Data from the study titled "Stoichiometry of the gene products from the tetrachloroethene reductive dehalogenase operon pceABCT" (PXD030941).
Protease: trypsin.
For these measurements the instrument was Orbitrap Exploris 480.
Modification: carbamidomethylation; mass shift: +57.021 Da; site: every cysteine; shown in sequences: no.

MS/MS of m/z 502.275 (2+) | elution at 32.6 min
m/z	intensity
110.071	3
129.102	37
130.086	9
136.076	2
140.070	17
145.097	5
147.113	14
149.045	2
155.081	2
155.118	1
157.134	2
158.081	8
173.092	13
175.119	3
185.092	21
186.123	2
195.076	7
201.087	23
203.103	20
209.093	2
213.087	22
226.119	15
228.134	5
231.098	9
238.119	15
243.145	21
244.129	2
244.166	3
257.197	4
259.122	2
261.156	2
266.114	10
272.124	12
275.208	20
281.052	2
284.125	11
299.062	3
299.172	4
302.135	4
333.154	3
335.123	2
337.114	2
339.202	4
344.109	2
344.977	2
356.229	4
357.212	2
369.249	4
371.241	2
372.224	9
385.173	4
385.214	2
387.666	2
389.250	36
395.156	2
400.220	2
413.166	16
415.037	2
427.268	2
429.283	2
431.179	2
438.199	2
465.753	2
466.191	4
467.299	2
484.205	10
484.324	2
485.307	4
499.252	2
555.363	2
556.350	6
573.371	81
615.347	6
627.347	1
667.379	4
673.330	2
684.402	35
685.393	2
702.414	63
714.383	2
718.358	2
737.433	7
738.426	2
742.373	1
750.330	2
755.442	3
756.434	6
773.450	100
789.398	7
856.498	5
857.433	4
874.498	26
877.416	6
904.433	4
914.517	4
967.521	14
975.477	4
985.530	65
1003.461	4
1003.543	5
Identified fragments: [(147.113, "y1"), (275.208, "y2"), (389.250, "y3"), (573.371, "y5"), (702.414, "y6"), (773.450, "y7"), (874.498, "y8"), (231.098, "b2"), (302.135, "b3"), (431.179, "b4"), (857.433, "b8"), (129.102, "y1-H2O"), (130.086, "y1-NH3"), (257.197, "y2-H2O"), (371.241, "y3-H2O"), (372.224, "y3-NH3"), (484.324, "y4-H2O"), (485.307, "y4-NH3"), (556.350, "y5-NH3"), (684.402, "y6-H2O"), (685.393, "y6-NH3"), (755.442, "y7-H2O"), (213.087, "b2-H2O"), (284.125, "b3-H2O"), (413.166, "b4-H2O"), (484.205, "b5-H2O"), (203.103, "a2"), (1003.543, "parent"), (145.097, "int. TA-CO"), (155.081, "int. TA-H2O"), (173.092, "int. TA"), (201.087, "int. AE"), (228.134, "int. IN"), (243.145, "int. NK"), (272.124, "int. AEA"), (299.172, "int. AIN"), (356.229, "int. INK"), (427.268, "int. AINK")]
Top hit: ETAEAINKK (confidence 99%)
Modifications: none; Molecular formula: C42H74N12O16; Monoisotopic mass: 1002.5346 Da; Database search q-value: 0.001; Precursor neutral mass: 1002.535 Da; Peptide ends: one end was not made by the enzyme